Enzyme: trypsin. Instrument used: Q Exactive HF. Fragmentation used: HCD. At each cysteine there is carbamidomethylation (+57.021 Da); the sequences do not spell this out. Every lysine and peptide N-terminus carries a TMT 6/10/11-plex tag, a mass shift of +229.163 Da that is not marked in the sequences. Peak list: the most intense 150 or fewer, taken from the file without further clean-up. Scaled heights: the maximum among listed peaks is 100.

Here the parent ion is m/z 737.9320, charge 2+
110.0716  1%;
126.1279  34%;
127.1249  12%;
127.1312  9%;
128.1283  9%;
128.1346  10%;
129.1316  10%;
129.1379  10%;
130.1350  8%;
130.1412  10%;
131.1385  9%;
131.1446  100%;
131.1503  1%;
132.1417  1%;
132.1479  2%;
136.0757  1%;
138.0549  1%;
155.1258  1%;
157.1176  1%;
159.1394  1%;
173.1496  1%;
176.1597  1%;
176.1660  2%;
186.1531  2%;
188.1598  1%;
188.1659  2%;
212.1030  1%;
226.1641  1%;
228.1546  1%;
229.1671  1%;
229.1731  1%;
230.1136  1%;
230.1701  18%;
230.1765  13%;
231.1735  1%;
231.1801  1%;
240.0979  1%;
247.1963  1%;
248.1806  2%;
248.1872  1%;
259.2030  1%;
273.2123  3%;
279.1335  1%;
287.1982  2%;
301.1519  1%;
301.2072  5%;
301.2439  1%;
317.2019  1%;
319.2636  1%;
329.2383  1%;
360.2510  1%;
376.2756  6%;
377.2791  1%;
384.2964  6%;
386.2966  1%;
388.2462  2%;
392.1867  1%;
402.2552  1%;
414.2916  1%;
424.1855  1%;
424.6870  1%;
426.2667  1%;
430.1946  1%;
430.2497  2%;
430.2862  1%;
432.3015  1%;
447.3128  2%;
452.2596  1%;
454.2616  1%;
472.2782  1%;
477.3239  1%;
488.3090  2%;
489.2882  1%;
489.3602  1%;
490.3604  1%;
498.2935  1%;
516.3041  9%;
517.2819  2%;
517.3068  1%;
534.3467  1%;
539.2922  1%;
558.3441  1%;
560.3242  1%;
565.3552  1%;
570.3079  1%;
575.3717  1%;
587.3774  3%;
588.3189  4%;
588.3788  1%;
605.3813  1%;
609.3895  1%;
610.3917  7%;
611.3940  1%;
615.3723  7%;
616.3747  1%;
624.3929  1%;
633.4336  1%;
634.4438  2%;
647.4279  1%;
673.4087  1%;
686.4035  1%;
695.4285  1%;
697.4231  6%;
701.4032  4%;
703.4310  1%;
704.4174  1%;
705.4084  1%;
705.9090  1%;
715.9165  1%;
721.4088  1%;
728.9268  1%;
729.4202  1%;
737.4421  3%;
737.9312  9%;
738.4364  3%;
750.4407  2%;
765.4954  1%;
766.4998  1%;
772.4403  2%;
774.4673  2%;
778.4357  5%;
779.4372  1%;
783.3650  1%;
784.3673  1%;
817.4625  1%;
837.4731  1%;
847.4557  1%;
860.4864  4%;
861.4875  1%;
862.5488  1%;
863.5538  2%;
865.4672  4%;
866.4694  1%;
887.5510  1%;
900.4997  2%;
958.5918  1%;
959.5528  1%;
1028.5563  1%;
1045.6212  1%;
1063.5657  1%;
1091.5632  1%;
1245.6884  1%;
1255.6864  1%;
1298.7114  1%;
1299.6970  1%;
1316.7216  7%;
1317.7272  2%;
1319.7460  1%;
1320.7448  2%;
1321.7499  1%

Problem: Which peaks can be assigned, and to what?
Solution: 376.2756: y1 +K; 447.3128: y2 +A; 575.3717: y3 +Q; 703.4310: y4 +Q; 774.4673: y5 +A; 887.5510: y6 +L; 958.5918: y7 +A; 1045.6212: y8 +S; 301.2072: b1 +A; 430.2497: b2 +E; 517.2819: b3 +S; 588.3189: b4 +A; 701.4032: b5 +L; 772.4403: b6 +A; 900.4997: b7 +Q; 1028.5563: b8 +Q; 430.2862: y2-NH3; 558.3441: y3-NH3; 686.4035: y4-NH3; 570.3079: b4-H2O; 273.2123: a1; 402.2552: a2; 489.2882: a3; 560.3242: a4; 673.4087: a5; 728.9268: parent-H2O^2+; 729.4202: parent-NH3^2+; 737.9312: parent^2+; 230.1701: cleaved tag; 126.1279: reporter ion; 127.1249: reporter ion; 127.1312: reporter ion; 128.1283: reporter ion; 128.1346: reporter ion; 129.1316: reporter ion; 129.1379: reporter ion; 130.1350: reporter ion; 130.1412: reporter ion; 131.1385: reporter ion; 131.1446: reporter ion; 131.1503: reporter ion; 132.1417: reporter ion 13C; 132.1479: reporter ion 13C; 231.1735: cleaved tag 13C; 377.2791: y1 13C; 738.4364: parent^2+ 13C

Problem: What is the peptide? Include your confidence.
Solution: AESALAQQAK
Match probability: 90%
Other candidates: nothing close

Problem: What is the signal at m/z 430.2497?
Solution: Assignment for m/z 430.2497: b2, i.e. the first 2 residues (AE), charge 1+.